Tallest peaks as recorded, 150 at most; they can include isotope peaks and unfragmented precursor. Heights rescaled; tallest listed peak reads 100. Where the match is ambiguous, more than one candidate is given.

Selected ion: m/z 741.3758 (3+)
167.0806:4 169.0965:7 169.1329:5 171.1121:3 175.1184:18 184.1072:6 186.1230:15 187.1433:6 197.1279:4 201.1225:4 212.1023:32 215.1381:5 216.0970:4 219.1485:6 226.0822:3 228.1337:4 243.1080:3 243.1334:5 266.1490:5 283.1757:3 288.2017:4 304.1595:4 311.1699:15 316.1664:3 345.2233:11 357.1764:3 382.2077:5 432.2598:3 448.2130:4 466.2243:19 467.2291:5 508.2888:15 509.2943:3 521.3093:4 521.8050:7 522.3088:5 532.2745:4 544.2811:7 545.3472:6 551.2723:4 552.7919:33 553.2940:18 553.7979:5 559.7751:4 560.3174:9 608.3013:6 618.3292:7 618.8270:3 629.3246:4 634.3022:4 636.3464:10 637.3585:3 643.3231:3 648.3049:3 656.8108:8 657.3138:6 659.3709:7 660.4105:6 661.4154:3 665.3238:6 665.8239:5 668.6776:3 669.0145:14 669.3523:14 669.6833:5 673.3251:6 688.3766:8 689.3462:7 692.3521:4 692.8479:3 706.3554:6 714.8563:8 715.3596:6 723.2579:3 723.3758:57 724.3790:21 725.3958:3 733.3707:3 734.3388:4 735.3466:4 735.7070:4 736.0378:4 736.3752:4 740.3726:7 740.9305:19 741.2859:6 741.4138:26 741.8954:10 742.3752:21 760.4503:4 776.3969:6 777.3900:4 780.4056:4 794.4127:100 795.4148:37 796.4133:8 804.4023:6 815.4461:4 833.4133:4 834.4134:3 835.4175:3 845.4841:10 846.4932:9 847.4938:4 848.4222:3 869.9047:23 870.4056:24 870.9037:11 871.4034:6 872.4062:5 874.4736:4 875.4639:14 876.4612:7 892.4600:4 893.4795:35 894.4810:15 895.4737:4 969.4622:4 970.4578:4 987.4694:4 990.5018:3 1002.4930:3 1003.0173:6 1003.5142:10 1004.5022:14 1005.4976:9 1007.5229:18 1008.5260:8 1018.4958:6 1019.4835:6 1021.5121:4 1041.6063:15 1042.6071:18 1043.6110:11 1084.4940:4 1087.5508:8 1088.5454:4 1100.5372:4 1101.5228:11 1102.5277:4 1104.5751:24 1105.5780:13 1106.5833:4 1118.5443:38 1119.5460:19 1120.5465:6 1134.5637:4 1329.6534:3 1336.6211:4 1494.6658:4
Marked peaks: 794.4127 y7, 723.3758 y6, 1118.5443 b9, 795.4148 y7 isotope, 893.4795 y8, 552.7919 y10²⁺, 212.1023 int(NP), 1104.5751 y10, 724.3790 y6 isotope, 1119.5460 b9 isotope, 175.1184 y1, 553.2940 y10²⁺ isotope, 1007.5229 y9, 894.4810 y8 isotope, 311.1699 int(PNV), 508.2888 y4, 875.4639 b7, 1004.5022 b8, 1105.5780 y10 isotope, 1101.5228 b9-NH3, 345.2233 y3, 636.3464 y5, 1005.4976 b8 isotope, 796.4133 y7 2nd isotope, 714.8563 b12²⁺, 1008.5260 y9 isotope, 1087.5508 y10-NH3, 656.8108 b11-NH3²⁺, 544.2811 y10-NH3²⁺, 876.4612 b7 isotope, 689.3462 y18³⁺, 715.3596 b12²⁺ isotope, 1120.5465 b9 2nd isotope, 665.3238 b11²⁺, 545.3472 b4, 776.3969 y7-H2O, 657.3138 b11-NH3²⁺ isotope, 706.3554 y6-NH3, 608.3013 b10²⁺, 184.1072 int(NP-CO), 665.8239 b11²⁺ isotope, 382.2077 int(PNVA), 553.7979 y10²⁺ 2nd isotope, 1102.5277 b9-NH3 isotope, 228.1337 int(LN), 1088.5454 y10-NH3 isotope, 777.3900 y7-NH3, 216.0970 int(NT), 735.7070 precursor-NH3³⁺, 559.7751 b9²⁺, 736.3752 precursor-NH3³⁺ 2nd isotope, 1100.5372 b9-H2O, 1106.5833 y10 2nd isotope, 288.2017 y2, 736.0378 precursor-NH3³⁺ isotope, 987.4694 b8-NH3, 990.5018 y9-NH3, 171.1121 int(VA), 432.2598 b3, 509.2943 y4 isotope
Best candidate: [Carbamidomethyl]-VFKLNTDENPNVASQYGIR
Probability correct: 0.40
Next best: VFK[Carbamidomethyl]LNTDENPNVASQYGIR, probability 0.25
Positional isomers that this scan does not fully resolve.
Measured neutral mass: 2221.106 Da

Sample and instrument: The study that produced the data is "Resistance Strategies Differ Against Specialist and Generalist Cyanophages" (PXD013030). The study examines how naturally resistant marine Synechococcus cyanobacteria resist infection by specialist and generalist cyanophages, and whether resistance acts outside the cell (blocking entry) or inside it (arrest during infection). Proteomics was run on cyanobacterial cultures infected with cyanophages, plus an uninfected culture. Conditions of this sample: organism: Synechococcus; treatment: cyanophage infection. Digest: trypsin. Spectra were recorded on Q Exactive using HCD fragmentation.